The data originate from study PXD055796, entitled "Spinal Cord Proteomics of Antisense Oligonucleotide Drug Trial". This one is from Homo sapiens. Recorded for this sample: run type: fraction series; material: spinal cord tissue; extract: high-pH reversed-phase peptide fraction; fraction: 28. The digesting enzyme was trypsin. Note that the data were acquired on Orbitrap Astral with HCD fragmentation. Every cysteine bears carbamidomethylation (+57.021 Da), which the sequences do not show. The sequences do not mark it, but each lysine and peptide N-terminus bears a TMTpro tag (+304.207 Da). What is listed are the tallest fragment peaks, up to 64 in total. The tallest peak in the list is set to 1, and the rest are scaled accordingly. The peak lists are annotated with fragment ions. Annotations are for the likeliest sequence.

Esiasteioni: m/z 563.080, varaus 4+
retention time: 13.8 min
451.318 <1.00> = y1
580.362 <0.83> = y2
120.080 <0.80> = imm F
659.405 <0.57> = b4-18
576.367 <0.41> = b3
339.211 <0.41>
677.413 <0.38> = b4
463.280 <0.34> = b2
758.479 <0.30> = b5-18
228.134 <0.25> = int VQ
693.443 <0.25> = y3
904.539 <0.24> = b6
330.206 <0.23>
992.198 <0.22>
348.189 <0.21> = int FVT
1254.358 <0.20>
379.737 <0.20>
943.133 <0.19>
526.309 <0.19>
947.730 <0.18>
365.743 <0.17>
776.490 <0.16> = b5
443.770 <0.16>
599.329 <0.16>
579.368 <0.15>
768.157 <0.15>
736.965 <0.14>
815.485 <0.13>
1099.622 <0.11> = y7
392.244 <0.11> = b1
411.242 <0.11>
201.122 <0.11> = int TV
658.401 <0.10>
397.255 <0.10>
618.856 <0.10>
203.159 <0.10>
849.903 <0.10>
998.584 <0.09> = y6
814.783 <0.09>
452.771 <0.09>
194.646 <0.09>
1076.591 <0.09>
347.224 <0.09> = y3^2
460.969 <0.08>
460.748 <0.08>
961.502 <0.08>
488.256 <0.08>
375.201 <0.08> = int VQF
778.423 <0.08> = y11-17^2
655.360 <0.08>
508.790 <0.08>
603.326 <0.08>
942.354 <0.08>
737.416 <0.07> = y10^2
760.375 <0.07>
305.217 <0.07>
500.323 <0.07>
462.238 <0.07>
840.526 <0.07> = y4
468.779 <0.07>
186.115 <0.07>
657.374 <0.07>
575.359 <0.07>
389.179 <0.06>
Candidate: SALTVQFVTGTFIEK (prob. 0.99)
Molecular formula: C92[13C]14H171N19[15N]4O29 | Bond coverage: 12 of 14 | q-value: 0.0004 | Precursor neutral mass: 2248.291 Da | Order not fixed by the main ion series: F7-V8, G10-T11